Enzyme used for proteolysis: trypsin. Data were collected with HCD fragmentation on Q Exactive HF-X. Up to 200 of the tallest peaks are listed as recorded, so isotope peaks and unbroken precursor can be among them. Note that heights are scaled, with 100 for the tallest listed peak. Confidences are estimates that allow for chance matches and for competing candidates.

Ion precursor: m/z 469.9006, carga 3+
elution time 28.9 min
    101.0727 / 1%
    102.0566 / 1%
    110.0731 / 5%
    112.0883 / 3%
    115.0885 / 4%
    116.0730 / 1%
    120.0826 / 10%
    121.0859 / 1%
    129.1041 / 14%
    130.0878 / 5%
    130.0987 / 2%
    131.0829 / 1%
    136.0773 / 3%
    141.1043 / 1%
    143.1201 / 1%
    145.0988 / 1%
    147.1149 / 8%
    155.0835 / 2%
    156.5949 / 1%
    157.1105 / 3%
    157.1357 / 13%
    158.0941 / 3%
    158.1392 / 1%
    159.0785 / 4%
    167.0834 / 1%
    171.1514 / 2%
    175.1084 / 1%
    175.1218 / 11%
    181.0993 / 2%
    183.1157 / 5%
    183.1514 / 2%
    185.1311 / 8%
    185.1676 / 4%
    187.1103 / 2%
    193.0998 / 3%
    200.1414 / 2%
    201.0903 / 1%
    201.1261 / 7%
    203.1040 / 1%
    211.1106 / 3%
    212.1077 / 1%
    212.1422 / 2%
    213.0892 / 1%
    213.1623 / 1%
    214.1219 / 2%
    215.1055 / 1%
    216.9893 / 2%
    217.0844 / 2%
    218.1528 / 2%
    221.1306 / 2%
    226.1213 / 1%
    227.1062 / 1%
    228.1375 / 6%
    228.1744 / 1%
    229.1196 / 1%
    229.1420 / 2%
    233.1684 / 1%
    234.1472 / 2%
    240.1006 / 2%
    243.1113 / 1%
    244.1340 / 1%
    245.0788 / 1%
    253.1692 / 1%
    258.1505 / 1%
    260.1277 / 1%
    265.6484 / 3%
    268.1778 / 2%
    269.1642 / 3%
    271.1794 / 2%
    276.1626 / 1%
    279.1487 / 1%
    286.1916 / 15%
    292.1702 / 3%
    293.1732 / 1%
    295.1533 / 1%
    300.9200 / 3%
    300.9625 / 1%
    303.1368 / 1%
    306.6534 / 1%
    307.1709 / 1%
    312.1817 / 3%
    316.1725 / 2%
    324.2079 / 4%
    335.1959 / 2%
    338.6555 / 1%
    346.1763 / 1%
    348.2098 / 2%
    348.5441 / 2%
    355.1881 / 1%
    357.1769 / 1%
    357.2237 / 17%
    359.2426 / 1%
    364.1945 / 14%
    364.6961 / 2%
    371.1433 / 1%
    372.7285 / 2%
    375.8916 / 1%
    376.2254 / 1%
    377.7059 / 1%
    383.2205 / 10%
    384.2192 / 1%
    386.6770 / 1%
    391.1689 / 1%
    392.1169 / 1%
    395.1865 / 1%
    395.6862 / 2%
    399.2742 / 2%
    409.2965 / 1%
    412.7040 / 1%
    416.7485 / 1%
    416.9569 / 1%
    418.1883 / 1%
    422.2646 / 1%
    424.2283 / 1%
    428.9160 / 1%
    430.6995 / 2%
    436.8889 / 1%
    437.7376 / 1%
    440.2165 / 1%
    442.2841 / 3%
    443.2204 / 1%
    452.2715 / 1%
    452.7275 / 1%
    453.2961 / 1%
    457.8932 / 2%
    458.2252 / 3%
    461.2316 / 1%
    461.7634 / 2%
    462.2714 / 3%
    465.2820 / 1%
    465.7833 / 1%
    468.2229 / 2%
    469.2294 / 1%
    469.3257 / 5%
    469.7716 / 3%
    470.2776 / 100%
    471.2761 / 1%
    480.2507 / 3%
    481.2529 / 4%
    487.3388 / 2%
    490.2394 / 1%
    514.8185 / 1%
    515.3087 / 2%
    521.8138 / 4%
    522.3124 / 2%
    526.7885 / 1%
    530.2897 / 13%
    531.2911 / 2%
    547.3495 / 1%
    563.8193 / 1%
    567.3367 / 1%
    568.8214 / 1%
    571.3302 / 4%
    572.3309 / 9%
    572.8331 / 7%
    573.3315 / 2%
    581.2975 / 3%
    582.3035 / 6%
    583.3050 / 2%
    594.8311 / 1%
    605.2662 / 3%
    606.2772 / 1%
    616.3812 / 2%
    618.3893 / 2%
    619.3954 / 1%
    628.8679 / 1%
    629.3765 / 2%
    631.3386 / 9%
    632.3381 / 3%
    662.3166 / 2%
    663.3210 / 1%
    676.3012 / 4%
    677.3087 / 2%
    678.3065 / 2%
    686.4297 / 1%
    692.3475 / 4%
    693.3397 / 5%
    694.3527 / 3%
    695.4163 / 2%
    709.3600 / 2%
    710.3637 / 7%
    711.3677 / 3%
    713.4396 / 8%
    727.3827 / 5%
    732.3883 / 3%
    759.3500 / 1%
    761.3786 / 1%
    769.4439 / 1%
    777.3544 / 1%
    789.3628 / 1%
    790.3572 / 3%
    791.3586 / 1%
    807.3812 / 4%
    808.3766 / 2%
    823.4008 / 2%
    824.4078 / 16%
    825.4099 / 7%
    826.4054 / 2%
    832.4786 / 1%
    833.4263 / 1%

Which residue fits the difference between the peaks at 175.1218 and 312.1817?
The gap amounts to 137.0599; the matching residue is histidine (H) at residue mass 137.0589.

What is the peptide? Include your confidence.
M(+15.99)KDVDATTFAHR
Probability: 0.99

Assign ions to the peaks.
* 530.2897 = y4
* 175.1218 = y1
* 120.0826 = F immonium
* 383.2205 = y3
* 631.3386 = y5
* 110.0731 = H immonium
* 676.3012 = b6
* 265.6484 = y4(2+)
* 312.1817 = y2
* 732.3883 = y6
* 157.1105 = y1-18
* 605.2662 = b5
* 632.3381 = y5+i
* 112.0883 = R-17 immonium
* 158.0941 = y1-17
* 531.2911 = y4+i
* 677.3087 = b6+i
* 430.6995 = b8-18(2+)
* 678.3065 = b6+2i
* 212.1422 = b2-64
* 316.1725 = y5(2+)
* 156.5949 = y2(2+)
* 121.0859 = F immonium+i
* 307.1709 = y5-18(2+)
* 777.3544 = b7
* 490.2394 = b4
* 303.1368 = b5(2+)
* 391.1689 = b3
* 759.3500 = b7-18
* 295.1533 = y2-17
* 338.6555 = b6(2+)
Likely co-fragmented peptide: INQTGFEK/2 at m/z 468.75, with y1 147.1149, b2 228.1375, y4 480.2507, y5 581.2975, y6 709.3600, y7 823.4008